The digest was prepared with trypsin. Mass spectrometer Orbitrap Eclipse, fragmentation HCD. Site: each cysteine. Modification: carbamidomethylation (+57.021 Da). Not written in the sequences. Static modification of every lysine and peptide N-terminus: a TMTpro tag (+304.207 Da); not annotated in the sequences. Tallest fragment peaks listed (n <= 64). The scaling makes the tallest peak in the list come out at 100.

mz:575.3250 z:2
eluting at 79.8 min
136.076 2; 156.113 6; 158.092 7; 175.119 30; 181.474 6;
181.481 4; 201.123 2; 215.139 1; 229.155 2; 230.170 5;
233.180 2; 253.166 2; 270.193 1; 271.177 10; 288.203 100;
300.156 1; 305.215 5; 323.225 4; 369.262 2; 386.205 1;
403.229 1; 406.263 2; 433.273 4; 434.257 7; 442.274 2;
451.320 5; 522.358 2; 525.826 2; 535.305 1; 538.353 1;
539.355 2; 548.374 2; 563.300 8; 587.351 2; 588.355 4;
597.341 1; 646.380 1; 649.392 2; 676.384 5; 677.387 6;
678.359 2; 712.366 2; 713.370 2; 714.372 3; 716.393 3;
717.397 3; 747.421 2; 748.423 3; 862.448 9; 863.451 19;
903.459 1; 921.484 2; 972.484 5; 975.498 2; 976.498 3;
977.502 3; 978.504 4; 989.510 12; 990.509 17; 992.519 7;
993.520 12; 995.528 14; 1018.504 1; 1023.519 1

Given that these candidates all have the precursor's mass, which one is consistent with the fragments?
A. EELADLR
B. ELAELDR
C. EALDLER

EELADLR (A). Matched ions (b and y): 10 for A, 5 for B and 3 for C.

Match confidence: 99%
Interpreted peaks: 288.203: y2 | 175.119: y1 | 271.177: y2-NH3 | 862.448: b5 | 563.300: b2 | 434.257: b1 | 158.092: y1-NH3 | 305.215: cleaved tag | 676.384: b3 | 716.393: y6 | 587.351: y5 | 406.263: a1 | 747.421: b4 | 403.229: y3 | 300.156: int(LAD) | 535.305: a2 | 270.193: y2-H2O | 386.205: y3-NH3